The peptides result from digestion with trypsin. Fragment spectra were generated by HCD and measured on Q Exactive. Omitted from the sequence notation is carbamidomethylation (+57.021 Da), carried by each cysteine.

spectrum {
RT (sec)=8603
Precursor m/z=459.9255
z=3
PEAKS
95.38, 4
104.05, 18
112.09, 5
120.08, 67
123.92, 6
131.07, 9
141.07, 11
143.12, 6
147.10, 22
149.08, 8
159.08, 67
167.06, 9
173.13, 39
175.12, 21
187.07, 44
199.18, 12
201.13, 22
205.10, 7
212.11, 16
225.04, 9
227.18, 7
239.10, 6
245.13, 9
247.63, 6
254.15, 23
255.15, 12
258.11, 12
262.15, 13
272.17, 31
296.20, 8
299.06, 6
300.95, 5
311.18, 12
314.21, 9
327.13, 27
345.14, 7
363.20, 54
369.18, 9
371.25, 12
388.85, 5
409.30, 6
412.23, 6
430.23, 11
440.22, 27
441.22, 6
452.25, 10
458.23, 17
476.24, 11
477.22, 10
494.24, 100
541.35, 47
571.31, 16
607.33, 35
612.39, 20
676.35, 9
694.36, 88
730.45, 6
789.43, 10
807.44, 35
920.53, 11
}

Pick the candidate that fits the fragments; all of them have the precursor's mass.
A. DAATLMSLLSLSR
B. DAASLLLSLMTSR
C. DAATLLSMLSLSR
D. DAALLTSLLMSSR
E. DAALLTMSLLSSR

Choice B, DAASLLLSLMTSR. Tally of matched b and y ions: 3 for A, 13 for B, 3 for C, 3 for D and 3 for E.

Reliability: 0.99
Assignments: y1 at 175.12; y2 at 262.15; y3 at 363.20; y4 at 494.24; y4^2+ at 247.63; y5 at 607.33; y6 at 694.36; y7 at 807.44; y8 at 920.53; b2 at 187.07; b3 at 258.11; b4 at 345.14; b5 at 458.23; b6 at 571.31; y2-NH3 at 245.13; y4-NH3 at 477.22; y6-H2O at 676.35; y7-H2O at 789.43; y8-NH3^2+ at 452.25; b4-H2O at 327.13; b5-H2O at 440.22; a2 at 159.08; a5 at 430.23; int SL-CO at 173.13; int SL at 201.13; int SLL-H2O at 296.20; int SLL at 314.21; imm(M) at 104.05; imm(R-NH3) at 112.09